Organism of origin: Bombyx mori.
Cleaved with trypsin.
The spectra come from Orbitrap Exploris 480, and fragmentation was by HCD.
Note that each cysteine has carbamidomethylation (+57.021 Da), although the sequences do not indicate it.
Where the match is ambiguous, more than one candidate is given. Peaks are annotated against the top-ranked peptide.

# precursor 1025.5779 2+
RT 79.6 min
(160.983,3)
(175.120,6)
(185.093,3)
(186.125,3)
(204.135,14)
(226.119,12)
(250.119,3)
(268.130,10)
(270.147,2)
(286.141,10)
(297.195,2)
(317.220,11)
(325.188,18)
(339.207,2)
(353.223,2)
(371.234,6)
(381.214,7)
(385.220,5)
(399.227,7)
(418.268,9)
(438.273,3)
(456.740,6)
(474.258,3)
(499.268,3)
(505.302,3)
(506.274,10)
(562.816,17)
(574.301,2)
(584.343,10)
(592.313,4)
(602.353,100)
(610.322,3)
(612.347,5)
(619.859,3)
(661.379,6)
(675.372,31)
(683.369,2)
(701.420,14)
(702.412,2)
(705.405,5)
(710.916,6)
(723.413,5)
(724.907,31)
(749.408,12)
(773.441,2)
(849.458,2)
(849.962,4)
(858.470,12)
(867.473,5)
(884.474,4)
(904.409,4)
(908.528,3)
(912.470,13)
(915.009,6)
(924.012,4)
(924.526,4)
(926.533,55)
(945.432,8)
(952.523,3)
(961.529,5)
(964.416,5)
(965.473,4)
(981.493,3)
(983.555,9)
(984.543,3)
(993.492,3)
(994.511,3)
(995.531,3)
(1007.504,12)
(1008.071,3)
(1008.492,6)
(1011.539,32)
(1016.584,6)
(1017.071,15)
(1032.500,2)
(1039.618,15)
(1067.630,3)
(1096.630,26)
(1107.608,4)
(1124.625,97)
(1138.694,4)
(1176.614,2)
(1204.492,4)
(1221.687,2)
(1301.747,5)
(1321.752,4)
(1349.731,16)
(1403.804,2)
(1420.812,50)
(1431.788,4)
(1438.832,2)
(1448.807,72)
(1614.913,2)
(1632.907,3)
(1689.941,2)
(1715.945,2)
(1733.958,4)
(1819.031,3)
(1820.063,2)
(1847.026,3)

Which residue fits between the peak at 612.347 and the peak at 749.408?
The gap amounts to 137.061; the matching residue is histidine (H) at residue mass 137.059.

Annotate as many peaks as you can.
PS internal = 185.09; y2-H2O = 186.13; y2 = 204.14; PQ internal = 226.12; PST-H2O internal = 268.13; PST internal = 286.14; y3 = 317.22; PQV internal = 325.19; LPQ internal = 339.21; b3 = 385.22; PSTI internal = 399.23; y4 = 418.27; VLPQ internal = 438.27; b4 = 499.27; y5 = 505.30; b9^2+ = 562.82; y6-H2O = 584.34; y6 = 602.35; PQVPST internal = 610.32; b5 = 612.35; b11^2+ = 675.37; y7 = 701.42; b12^2+ = 724.91; b6 = 749.41; b15-H2O^2+ = 858.47; b15^2+ = 867.47; a7 = 884.47; y9-H2O = 908.53; b7 = 912.47; b16-H2O^2+ = 915.01; b16^2+ = 924.01; y9 = 926.53; b17^2+ = 952.52; b8-NH3 = 994.51; b8 = 1011.54; p-H2O^2+ = 1016.58; p-NH3^2+ = 1017.07; y10 = 1039.62; a9 = 1096.63; b9-NH3 = 1107.61; b9 = 1124.63; y11 = 1138.69; b10 = 1221.69; y12 = 1301.75; b11 = 1349.73; y13-H2O = 1420.81; b12-NH3 = 1431.79; b12 = 1448.81; a16 = 1819.03; b16 = 1847.03

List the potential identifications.
1. RVENLHYVLPQVPSTIGK | firm, 99%

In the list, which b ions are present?
b3, b4, b5, b6, b7, b8, b9, b10, b11, b12, b15, b16 and b17.